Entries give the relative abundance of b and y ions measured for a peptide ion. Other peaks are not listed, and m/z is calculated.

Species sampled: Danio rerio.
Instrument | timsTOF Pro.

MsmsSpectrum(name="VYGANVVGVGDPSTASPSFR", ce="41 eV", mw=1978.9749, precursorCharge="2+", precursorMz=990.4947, peaks=[(263.139, 45, "b_2"), (320.160, 52, "b_3"), (322.187, 45, "y_2"), (391.198, 40, "b_4"), (409.219, 100, "y_3"), (505.241, 92, "b_5"), (506.272, 53, "y_4"), (593.304, 76, "y_5"), (604.309, 56, "b_6"), (664.341, 49, "y_6"), (703.377, 70, "b_7"), (760.399, 38, "b_8"), (765.389, 18, "y_7"), (852.421, 26, "y_8"), (859.467, 89, "b_9"), (916.489, 9, "b_10"), (949.474, 56, "y_9"), (1031.516, 34, "b_11"), (1064.501, 19, "y_10"), (1121.522, 23, "y_11"), (1128.568, 31, "b_12"), (1220.591, 23, "y_12"), (1277.612, 20, "y_13"), (1376.680, 21, "y_14"), (1475.749, 9, "y_15")])

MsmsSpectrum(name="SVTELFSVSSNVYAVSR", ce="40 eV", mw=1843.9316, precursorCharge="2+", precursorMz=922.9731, peaks=[(262.151, 62, "y_2"), (288.155, 57, "b_3"), (361.219, 36, "y_3"), (417.198, 62, "b_4"), (432.257, 33, "y_4"), (530.282, 49, "b_5"), (595.320, 44, "y_5"), (677.350, 42, "b_6"), (694.388, 57, "y_6"), (764.383, 26, "b_7"), (808.431, 65, "y_7"), (863.451, 26, "b_8"), (895.463, 27, "y_8"), (950.483, 26, "b_9"), (982.495, 100, "y_9"), (1037.515, 20, "b_10"), (1081.564, 17, "y_10"), (1168.596, 36, "y_11"), (1250.626, 17, "b_12"), (1315.664, 18, "y_12"), (1428.748, 11, "y_13"), (1557.791, 17, "y_14")])

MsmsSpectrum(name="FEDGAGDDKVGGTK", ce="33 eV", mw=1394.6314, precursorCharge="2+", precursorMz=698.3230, peaks=[(248.160, 98, "y_2"), (277.118, 66, "b_2"), (362.203, 79, "y_4"), (392.145, 86, "b_3"), (449.167, 71, "b_4"), (461.272, 21, "y_5"), (520.204, 18, "b_5"), (589.367, 100, "y_6"), (692.252, 18, "b_7"), (704.394, 54, "y_7"), (819.421, 62, "y_8"), (876.442, 38, "y_9"), (935.374, 86, "b_9"), (947.479, 38, "y_10"), (1004.501, 18, "y_11"), (1034.443, 43, "b_10"), (1119.528, 38, "y_12")])

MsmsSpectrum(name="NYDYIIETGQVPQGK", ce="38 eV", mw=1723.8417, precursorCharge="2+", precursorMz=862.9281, peaks=[(204.134, 16, "y_2"), (278.114, 100, "b_2"), (332.193, 38, "y_3"), (393.140, 46, "b_3"), (429.246, 61, "y_4"), (528.314, 19, "y_5"), (556.204, 54, "b_4"), (656.373, 20, "y_6"), (669.288, 43, "b_5"), (713.394, 8, "y_7"), (782.372, 8, "b_6"), (814.442, 43, "y_8"), (911.415, 14, "b_7"), (943.484, 18, "y_9"), (1012.462, 6, "b_8"), (1056.568, 30, "y_10"), (1169.652, 6, "y_11")])

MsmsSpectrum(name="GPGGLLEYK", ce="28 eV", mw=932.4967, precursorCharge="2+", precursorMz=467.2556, peaks=[(269.124, 32, "b_4"), (310.176, 45, "y_2"), (382.208, 22, "b_5"), (439.219, 29, "y_3"), (495.293, 34, "b_6"), (552.303, 27, "y_4"), (624.335, 12, "b_7"), (665.387, 20, "y_5"), (722.408, 35, "y_6"), (779.430, 100, "y_7"), (876.483, 22, "y_8")])

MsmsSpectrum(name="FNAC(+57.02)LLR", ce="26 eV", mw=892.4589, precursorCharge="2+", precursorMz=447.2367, peaks=[(262.119, 12, "b_2"), (288.203, 22, "y_2"), (333.156, 42, "b_3"), (401.287, 69, "y_3"), (561.318, 49, "y_4"), (606.270, 11, "b_5"), (632.355, 100, "y_5"), (746.398, 46, "y_6")])

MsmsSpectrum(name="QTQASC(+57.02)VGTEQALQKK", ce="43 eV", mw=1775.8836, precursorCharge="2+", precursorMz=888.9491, peaks=[(275.208, 100, "y_2"), (358.172, 57, "b_3"), (403.266, 19, "y_3"), (429.209, 19, "b_4"), (516.241, 17, "b_5"), (516.350, 53, "y_4"), (587.388, 50, "y_5"), (676.272, 41, "b_6"), (715.446, 69, "y_6"), (775.340, 53, "b_7"), (832.362, 71, "b_8"), (844.489, 43, "y_7"), (945.536, 40, "y_8"), (1002.558, 40, "y_9"), (1062.452, 36, "b_10"), (1101.626, 17, "y_10"), (1190.511, 100, "b_11"), (1374.632, 17, "b_13"), (1419.726, 53, "y_13")])

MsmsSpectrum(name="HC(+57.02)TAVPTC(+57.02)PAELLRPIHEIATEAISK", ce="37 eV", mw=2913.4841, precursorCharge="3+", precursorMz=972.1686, peaks=[(298.097, 100, "b_2"), (399.145, 44, "b_3"), (418.266, 36, "y_4"), (470.182, 55, "b_4"), (547.309, 69, "y_5"), (569.250, 84, "b_5"), (648.356, 30, "y_6"), (719.393, 55, "y_7"), (767.350, 61, "b_7"), (832.477, 48, "y_8"), (845.996, 35, "y_15++"), (961.520, 12, "y_9"), (1074.578, 26, "y_19++"), (1098.556, 12, "b_19++"), (1173.628, 61, "y_21++")])

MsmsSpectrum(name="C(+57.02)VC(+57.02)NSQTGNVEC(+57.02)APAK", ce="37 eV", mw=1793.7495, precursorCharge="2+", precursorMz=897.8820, peaks=[(260.106, 21, "b_2"), (315.203, 59, "y_3"), (386.240, 48, "y_4"), (420.137, 100, "b_3"), (534.180, 16, "b_4"), (546.270, 24, "y_5"), (621.212, 48, "b_5"), (675.313, 80, "y_6"), (749.271, 17, "b_6"), (774.381, 23, "y_7"), (850.318, 25, "b_7"), (888.424, 23, "y_8"), (907.340, 24, "b_8"), (945.446, 52, "y_9"), (1021.383, 17, "b_9"), (1046.494, 56, "y_10"), (1120.451, 14, "b_10"), (1174.552, 31, "y_11"), (1249.494, 9, "b_11"), (1375.627, 7, "y_13"), (1535.658, 29, "y_14")])

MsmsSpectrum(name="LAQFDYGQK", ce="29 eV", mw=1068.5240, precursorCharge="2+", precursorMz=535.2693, peaks=[(275.171, 21, "y_2"), (313.187, 70, "b_3"), (332.193, 92, "y_3"), (495.256, 98, "y_4"), (575.282, 66, "b_5"), (610.283, 47, "y_5"), (757.352, 49, "y_6"), (795.367, 17, "b_7"), (885.410, 100, "y_7"), (923.426, 42, "b_8"), (956.447, 19, "y_8")])

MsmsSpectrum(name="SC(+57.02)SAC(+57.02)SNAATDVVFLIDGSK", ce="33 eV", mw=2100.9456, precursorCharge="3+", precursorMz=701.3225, peaks=[(248.070, 87, "b_2"), (335.102, 27, "b_3"), (390.219, 37, "y_7++"), (406.139, 33, "b_4"), (406.193, 35, "y_4"), (519.277, 43, "y_5"), (566.170, 40, "b_5"), (632.361, 50, "y_6"), (767.245, 22, "b_7"), (779.430, 78, "y_7"), (838.282, 54, "b_8"), (878.498, 100, "y_8"), (909.319, 10, "b_9"), (977.567, 10, "y_9"), (1092.594, 10, "y_10"), (1125.394, 30, "b_11"), (1193.641, 17, "y_11"), (1224.462, 9, "b_12")])

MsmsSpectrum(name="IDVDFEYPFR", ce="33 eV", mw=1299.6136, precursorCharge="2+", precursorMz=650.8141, peaks=[(229.118, 100, "b_2"), (322.187, 42, "y_2"), (419.240, 47, "y_3"), (443.214, 36, "b_4"), (582.303, 49, "y_4"), (590.282, 52, "b_5"), (711.346, 38, "y_5"), (858.414, 18, "y_6"), (882.388, 28, "b_7"), (973.441, 44, "y_7"), (1072.510, 31, "y_8"), (1187.537, 80, "y_9")])